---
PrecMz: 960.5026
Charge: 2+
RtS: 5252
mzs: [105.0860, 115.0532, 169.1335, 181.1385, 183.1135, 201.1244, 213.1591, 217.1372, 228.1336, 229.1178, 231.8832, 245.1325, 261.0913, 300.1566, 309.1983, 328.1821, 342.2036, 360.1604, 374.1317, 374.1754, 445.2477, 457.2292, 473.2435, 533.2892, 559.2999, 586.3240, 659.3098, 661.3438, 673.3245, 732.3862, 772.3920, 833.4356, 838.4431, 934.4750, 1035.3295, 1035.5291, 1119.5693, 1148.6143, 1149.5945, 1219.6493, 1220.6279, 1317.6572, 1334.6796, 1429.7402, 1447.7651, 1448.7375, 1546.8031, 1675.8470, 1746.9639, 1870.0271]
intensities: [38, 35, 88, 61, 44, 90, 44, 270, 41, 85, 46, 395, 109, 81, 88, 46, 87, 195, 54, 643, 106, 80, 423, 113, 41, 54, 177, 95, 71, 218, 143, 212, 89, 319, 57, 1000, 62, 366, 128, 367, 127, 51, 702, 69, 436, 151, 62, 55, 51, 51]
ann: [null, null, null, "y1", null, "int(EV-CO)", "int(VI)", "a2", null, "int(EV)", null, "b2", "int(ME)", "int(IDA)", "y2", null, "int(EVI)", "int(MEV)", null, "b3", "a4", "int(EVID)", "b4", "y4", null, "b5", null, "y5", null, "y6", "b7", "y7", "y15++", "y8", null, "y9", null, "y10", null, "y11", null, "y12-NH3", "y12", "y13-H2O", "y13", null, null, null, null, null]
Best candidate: IMEVIDAITTTAQSHQR[Label:13C(6)]
ID confidence: confident
Chemical formula: C74[13C]6H136N24O28S
Calculated monoisotopic mass: 1918.9878 Da
Share of listed intensity explained: 83%
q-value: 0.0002
Protein: ATP-dependent 6-phosphofructokinase, liver type (PFKL, P17858)
Position in protein: 185-201
Neutral mass: 1918.991 Da
Order not fixed by the main ion series: I1-M2, S14-H15

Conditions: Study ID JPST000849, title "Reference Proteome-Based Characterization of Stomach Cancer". Source species: Homo sapiens. Recorded for this sample: strain: SNU-1; material: cells; health: stomach cancer; fraction: fraction 7. Enzymatic digestion was performed using trypsin. Measured on Q Exactive (HCD).